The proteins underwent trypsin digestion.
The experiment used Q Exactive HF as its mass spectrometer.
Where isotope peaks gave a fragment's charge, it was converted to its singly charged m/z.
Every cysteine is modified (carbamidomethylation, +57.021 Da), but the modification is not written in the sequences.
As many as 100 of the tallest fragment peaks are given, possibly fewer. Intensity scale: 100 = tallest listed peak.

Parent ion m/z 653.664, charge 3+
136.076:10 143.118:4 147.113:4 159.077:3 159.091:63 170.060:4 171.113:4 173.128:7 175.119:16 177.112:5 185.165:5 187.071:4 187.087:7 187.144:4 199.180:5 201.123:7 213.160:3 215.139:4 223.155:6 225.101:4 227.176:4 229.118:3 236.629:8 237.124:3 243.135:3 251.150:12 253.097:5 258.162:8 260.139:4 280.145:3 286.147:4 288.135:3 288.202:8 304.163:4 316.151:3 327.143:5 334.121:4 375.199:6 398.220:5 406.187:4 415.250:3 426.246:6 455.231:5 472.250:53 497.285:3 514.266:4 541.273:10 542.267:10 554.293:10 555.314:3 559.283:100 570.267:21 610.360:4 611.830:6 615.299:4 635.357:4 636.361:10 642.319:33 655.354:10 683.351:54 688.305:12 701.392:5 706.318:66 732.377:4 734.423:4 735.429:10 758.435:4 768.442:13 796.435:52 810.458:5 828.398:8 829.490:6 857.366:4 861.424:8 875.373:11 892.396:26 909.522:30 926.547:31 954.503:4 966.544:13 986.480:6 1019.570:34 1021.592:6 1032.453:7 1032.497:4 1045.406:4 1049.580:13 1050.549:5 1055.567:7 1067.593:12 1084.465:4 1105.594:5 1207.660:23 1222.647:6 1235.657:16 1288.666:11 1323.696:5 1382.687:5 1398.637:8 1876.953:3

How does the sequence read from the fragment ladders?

Neutral mass 1957.970 Da (precursor m/z 653.664, 3+).

Stepping through the y ions from the C-terminus, beginning from water plus a proton (19.018):
y1 175.119: +156.101 = R
y2 304.163: +129.044 = E
y3 375.199: +71.036 = A
y4 472.250: +97.051 = P
y5 559.283: +87.033 = S
y6 706.318: +147.035 = M(+15.99)
y7 892.396: +186.078 = W
Taking the last y ion from MH+ leaves 1066.58 = a gap, left open

b ions, from the N-terminus, starting at a proton (1.007):
b? 187.071: +186.064 = perhaps W, or A + D, or E + G (order unknown)
b? 570.267: +383.196 = a gap, left open
b? 683.351: +113.084 = L/I
b? 796.435: +113.084 = L/I
b? 909.522: +113.087 = L/I
b? 966.544: +57.022 = G
b? 1067.593: +101.049 = T

Together the steps give {186.064}{383.196}LLLGTWM[+15.9949]SPAER, with each open stretch written as its mass. Mass does not tell L from I, so L stands for either.

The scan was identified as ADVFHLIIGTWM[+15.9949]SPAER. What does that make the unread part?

186.064 = AD (calculated 186.064)
383.196 = VFH (calculated 383.196)
Its calculated mass is 1957.972 Da, and the precursor gives 1957.970.

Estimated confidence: near certain, 99%
Fragment annotation:
m/z 175.119: y1
m/z 304.163: y2
m/z 375.199: y3
m/z 472.250: y4
m/z 236.629: y4 2+
m/z 559.283: y5
m/z 280.145: y5 2+
m/z 706.318: y6
m/z 892.396: y7
m/z 187.071: b2
m/z 570.267: b5
m/z 683.351: b6
m/z 796.435: b7
m/z 909.522: b8
m/z 966.544: b9
m/z 1067.593: b10
m/z 286.147: y2-H2O
m/z 541.273: y5-H2O
m/z 642.319: y6-CH4SO
m/z 688.305: y6-H2O
m/z 828.398: y7-CH4SO
m/z 875.373: y7-NH3
m/z 1032.453: y9-H2O
m/z 1049.580: b10-H2O
m/z 1235.657: b11-H2O
m/z 1382.687: b12-H2O
m/z 159.077: a2
m/z 655.354: a6
m/z 768.442: a7
m/z 143.118: internal IG-CO
m/z 171.113: internal IG
m/z 199.180: internal LI-CO
m/z 223.155: internal HL-CO
m/z 227.176: internal LI
m/z 251.150: internal HL
m/z 260.139: internal TW-CO
m/z 288.135: internal TW
m/z 334.121: internal WM[+15.9949]
m/z 398.220: internal FHL
m/z 497.285: internal VFHL
m/z 159.091: immonium W